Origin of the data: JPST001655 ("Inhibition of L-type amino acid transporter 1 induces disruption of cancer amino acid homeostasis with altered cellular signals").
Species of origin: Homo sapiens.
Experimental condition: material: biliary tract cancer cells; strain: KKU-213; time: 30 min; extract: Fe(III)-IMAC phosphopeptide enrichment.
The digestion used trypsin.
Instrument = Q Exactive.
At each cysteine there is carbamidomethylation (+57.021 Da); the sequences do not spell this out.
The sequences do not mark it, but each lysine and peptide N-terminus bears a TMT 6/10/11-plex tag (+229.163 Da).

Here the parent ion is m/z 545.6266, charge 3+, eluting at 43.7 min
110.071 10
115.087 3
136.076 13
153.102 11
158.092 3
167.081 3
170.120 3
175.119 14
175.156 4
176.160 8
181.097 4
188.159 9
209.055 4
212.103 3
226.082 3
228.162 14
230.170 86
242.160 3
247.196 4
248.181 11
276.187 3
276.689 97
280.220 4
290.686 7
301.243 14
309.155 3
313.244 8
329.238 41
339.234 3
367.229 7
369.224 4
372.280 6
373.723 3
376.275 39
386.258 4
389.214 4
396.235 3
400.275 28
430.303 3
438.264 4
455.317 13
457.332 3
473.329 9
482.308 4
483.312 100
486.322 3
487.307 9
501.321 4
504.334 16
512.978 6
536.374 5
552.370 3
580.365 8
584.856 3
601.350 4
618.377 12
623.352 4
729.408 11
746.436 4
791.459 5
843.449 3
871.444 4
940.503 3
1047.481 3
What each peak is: 376.275 y1, 504.334 y2, 618.377 y3, 746.436 y4, 373.723 y4++, 329.238 b1, 400.275 b2, 486.322 y2-H2O, 487.307 y2-NH3, 601.350 y3-NH3, 729.408 y4-NH3, 843.449 y5-NH3, 940.503 y6-NH3, 483.312 b3-H3PO4, 580.365 b4-H3PO4, 791.459 b6-H3PO4, 301.243 a1, 372.280 a2, 212.103 int PN, 309.155 int PPN, 230.170 whole tag
First choice: VAT(ph)PPNQNQK [99%]
PTMs: phosphorylation on T3
Matched intensity: 54%
Cleavages seen: 6 of 9
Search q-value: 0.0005